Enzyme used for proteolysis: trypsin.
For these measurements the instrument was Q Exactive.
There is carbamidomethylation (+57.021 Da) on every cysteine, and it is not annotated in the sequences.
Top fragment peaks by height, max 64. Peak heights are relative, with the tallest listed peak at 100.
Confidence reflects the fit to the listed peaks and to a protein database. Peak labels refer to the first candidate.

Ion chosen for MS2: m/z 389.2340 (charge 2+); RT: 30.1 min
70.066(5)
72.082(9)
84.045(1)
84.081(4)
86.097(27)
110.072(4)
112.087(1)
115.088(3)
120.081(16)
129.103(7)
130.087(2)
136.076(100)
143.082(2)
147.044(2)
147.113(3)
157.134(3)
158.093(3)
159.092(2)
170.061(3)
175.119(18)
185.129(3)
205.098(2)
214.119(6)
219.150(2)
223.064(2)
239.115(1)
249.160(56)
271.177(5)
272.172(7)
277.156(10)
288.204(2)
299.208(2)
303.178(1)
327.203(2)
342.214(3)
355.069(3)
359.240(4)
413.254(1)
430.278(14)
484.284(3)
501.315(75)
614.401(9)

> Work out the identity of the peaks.
y1: 175.119
y2: 288.204
y3: 359.240
y4: 430.278
y5: 501.315
y6: 614.401
b2: 277.156
y1-NH3: 158.093
y2-NH3: 271.177
y3-NH3: 342.214
y4-NH3: 413.254
y5-NH3: 484.284
a2: 249.160
int(AA-CO): 115.088
int(AA): 143.082
int(LA-CO): 157.134
int(LA): 185.129
int(AAA): 214.119
int(LAAA): 327.203
immonium L/I: 86.097
immonium R-NH3: 112.087
immonium Y: 136.076

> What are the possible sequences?
- YLAAALR (99%)

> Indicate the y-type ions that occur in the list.
y1, y2, y3, y4, y5 and y6.

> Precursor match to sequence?
The deviation from the calculated m/z of 389.2345 is -1.3 ppm.